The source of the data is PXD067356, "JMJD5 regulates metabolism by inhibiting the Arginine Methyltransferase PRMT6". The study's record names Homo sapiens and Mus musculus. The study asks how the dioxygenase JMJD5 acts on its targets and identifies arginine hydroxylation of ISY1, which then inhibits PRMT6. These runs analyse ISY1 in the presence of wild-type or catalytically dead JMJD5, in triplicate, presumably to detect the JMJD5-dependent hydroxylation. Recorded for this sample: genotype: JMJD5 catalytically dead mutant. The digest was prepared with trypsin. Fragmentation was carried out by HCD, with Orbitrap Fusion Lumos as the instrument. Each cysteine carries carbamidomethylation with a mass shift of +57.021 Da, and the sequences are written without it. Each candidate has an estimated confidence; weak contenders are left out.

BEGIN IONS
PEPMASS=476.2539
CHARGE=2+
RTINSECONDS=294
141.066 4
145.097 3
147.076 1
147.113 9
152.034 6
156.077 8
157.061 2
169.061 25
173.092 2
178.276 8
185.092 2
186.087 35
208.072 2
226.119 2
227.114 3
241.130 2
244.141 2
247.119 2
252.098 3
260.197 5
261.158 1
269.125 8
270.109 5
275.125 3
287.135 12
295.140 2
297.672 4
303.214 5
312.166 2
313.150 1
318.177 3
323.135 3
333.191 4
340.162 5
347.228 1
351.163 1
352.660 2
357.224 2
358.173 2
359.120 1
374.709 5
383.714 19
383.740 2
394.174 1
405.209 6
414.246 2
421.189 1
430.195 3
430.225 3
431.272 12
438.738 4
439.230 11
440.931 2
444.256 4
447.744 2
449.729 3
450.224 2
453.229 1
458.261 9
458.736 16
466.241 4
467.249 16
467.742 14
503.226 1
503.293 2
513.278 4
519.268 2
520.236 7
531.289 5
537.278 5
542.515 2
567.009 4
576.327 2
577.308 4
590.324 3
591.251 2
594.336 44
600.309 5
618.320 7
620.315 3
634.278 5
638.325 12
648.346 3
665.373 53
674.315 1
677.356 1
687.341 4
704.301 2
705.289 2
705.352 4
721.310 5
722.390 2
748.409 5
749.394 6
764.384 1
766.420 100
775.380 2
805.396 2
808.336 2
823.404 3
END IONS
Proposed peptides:
  GQTAYQRK: 99%
Modifications: none | Theoretical neutral mass: 950.4934 Da | Explained intensity: 65%
Fragment annotation: internal TA-CO at 145.097; y1 at 147.113; b2-NH3 at 169.061; internal TA at 173.092; b2 at 186.087; b3-H2O at 269.125; b3-NH3 at 270.109; b3 at 287.135; y4(2+) at 297.672; y2 at 303.214; y5(2+) at 333.191; b4-H2O at 340.162; b4 at 358.173; y6-H2O(2+) at 374.709; y6(2+) at 383.714; y3-NH3 at 414.246; y3 at 431.272; y7-H2O(2+) at 438.738; y7-NH3(2+) at 439.230; y7(2+) at 447.744; parent-H2O(2+) at 467.249; parent-NH3(2+) at 467.742; b5-H2O at 503.226; internal AYQR at 519.268; y4-H2O at 576.327; y4-NH3 at 577.308; y4 at 594.336; y5-NH3 at 648.346; y5 at 665.373; y6-H2O at 748.409; y6-NH3 at 749.394; y6 at 766.420; b7 at 805.396
Looks chimeric with: SRLSSSSSNDSGNK, charge 3, m/z 475.89; its peaks: b2 at 244.141; y2 at 261.158; y3 at 318.177; b3 at 357.224; y4 at 405.209; b4 at 444.256; y5 at 520.236; b5 at 531.289; b6 at 618.320; y6 at 634.278; b7 at 705.352; y7 at 721.310